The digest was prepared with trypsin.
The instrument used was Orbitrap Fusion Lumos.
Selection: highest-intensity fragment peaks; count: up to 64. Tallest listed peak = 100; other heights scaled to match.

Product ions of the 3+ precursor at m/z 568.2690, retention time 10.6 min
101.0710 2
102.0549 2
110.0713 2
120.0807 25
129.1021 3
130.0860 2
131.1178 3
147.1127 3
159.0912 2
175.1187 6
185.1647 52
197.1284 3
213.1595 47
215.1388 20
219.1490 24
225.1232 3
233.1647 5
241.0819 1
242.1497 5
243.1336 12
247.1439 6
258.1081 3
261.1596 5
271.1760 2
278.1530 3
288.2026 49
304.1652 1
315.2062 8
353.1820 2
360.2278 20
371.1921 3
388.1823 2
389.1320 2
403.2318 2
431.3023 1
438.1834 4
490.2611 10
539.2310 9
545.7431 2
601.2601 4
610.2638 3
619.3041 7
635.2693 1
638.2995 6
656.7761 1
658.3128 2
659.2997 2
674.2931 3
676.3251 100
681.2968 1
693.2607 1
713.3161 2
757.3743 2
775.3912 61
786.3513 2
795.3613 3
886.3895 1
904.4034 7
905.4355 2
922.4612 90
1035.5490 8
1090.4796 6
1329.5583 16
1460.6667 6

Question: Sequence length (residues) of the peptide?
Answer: 13 residues in total.

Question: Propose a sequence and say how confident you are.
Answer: IELQEWEHVTC(+57.02)MK, probability 99%

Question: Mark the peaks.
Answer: 101.0710 (imm Q) | 102.0549 (imm E) | 110.0713 (imm H) | 129.1021 (y1-H2O) | 130.0860 (y1-NH3) | 147.1127 (y1) | 159.0912 (imm W) | 215.1388 (a2) | 225.1232 (b2-H2O) | 243.1336 (b2) | 278.1530 (y2) | 388.1823 (y6++) | 438.1834 (y3) | 539.2310 (y4) | 545.7431 (y8++) | 601.2601 (y9-H2O++) | 610.2638 (y9++) | 638.2995 (y5) | 674.2931 (y10++) | 786.3513 (y12-H2O++) | 795.3613 (y12++) | 886.3895 (y7-H2O) | 904.4034 (y7) | 1090.4796 (y8) | 1329.5583 (y10-H2O) | 1460.6667 (y11)

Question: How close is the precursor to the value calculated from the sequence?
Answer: The expected m/z is 568.2691, making the error -0.2 ppm.

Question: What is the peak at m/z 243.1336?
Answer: The ion b2 accounts for m/z 243.1336: the first 2 residues (IE), charge 1+.